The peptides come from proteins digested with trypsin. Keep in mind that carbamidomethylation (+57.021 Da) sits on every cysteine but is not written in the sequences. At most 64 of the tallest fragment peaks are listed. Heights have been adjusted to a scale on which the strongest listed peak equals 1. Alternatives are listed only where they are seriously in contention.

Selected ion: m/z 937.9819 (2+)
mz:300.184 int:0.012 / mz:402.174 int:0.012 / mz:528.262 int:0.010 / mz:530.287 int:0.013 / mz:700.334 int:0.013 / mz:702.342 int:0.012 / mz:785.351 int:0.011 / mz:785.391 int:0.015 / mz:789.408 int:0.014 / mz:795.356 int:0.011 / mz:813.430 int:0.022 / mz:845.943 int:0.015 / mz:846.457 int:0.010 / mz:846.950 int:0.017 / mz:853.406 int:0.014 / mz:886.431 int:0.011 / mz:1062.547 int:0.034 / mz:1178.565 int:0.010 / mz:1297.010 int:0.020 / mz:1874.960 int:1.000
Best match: NAICLQLPIGKEDEFK
Confidence: 0.60
Runners-up: anything else, probability 0.40
Precursor neutral mass: 1873.949 Da
Interpreted peaks: 1874.960 -> precursor, 1062.547 -> y9, 813.430 -> b7, 700.334 -> b6